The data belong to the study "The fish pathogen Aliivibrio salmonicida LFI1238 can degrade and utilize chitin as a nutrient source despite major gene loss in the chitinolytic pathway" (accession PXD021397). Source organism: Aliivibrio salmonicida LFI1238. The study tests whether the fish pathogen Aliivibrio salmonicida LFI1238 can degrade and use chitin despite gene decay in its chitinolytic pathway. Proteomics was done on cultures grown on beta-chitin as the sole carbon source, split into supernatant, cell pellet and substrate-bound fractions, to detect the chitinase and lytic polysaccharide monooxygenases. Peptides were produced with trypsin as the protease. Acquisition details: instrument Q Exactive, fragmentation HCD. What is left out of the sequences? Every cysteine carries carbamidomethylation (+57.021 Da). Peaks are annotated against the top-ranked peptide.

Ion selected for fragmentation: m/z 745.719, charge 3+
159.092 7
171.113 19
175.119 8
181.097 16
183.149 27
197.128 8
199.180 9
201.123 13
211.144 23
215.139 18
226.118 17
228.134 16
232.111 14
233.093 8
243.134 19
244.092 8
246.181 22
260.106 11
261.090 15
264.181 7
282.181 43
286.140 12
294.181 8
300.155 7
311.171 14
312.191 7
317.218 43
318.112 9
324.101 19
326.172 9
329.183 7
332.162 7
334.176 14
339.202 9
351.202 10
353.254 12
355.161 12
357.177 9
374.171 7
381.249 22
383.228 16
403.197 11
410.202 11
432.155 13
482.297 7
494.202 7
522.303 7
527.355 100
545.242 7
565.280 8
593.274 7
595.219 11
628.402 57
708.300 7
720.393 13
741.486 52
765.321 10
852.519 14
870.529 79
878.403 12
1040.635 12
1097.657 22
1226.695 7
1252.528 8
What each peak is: b2 = 171.113 | internal-PI-CO = 183.149 | internal-LT-H2O = 197.128 | internal-PI = 211.144 | internal-LT = 215.139 | internal-GGI = 228.134 | internal-CV-CO = 232.111 | internal-ME-CO = 233.093 | internal-IE = 243.134 | internal-EGG = 244.092 | y2 = 246.181 | internal-CV = 260.106 | internal-ME = 261.090 | y5^2+ = 264.181 | internal-PIA = 282.181 | internal-GDI = 286.140 | internal-LTP-H2O = 294.181 | internal-GIE = 300.155 | internal-LTP = 312.191 | y3 = 317.218 | internal-MEG = 318.112 | internal-YC = 324.101 | b3 = 334.176 | internal-EGGI = 357.177 | internal-IME = 374.171 | internal-PIAV = 381.249 | internal-TPIA = 383.228 | internal-CVGD = 432.155 | b4 = 494.202 | y5 = 527.355 | a5 = 565.280 | b5 = 593.274 | y6 = 628.402 | y7 = 741.486 | b7 = 765.321 | y8-H2O = 852.519 | y8 = 870.529 | b8 = 878.403 | y10 = 1040.635 | y11 = 1097.657 | y12 = 1226.695 | b12 = 1252.528
Plausible peptides: {"GIYCVGDIMEGGIELTPIAVK": 0.99}
Modified residues: only the fixed ones | Theoretical neutral mass: 2234.1327 Da | Bond coverage: 16 of 20 | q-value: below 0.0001 | Species: Aliivibrio salmonicida | Stretches of unproven order: G1-I2, G6-D7, P17-I18, V20-K21